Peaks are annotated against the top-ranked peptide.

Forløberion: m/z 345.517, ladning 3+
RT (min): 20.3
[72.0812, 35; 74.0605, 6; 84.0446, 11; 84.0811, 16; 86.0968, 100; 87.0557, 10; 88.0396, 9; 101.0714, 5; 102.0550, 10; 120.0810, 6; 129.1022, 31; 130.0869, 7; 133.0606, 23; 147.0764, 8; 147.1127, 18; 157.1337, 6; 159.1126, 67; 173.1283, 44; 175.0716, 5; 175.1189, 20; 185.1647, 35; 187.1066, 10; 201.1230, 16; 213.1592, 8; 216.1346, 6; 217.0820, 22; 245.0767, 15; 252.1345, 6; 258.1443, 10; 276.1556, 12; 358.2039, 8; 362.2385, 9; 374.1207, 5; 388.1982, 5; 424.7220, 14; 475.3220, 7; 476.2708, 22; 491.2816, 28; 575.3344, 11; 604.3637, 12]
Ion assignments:
* 147.1127 = y1
* 74.0605 = y1²⁺
* 362.2385 = y3
* 475.3220 = y4
* 604.3637 = y5
* 424.7220 = y7²⁺
* 187.1066 = b2
* 129.1022 = y1-H2O
* 130.0869 = y1-NH3
* 358.2039 = y6-H2O²⁺
* 159.1126 = a2
* 173.1283 = int. LS-CO
* 201.1230 = int. LS
* 216.1346 = int. SK
* 217.0820 = int. DE-CO
* 245.0767 = int. DE
* 374.1207 = int. DEE
* 72.0812 = Imm-V
* 84.0446 = Imm-E-H2O
* 84.0811 = Imm-K-NH3
* 86.0968 = Imm-L/I
* 88.0396 = Imm-D
* 102.0550 = Imm-E
Peptide matches:
1) SVDEELSKK, high
Formula: C43H75N11O18; Explained intensity: 69%; Cleavages seen: 5 of 8; From protein: Protein phosphatase inhibitor 2 (PPP1R2, Q3SZX2); Residues: 35-43; Protein's organism: Bos taurus; Order not fixed by the main ion series: S1-V2, D3-E4, S7-K8

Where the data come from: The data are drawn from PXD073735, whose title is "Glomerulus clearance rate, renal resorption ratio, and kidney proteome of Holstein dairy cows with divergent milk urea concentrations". This sample is of Bos taurus origin. Sample conditions: strain: German Holstein; material: kidney cortex and medulla; medium: total mixed ration, 15% crude protein. Proteins were subjected to digestion with trypsin. What were the spectra measured on? Q Exactive HF.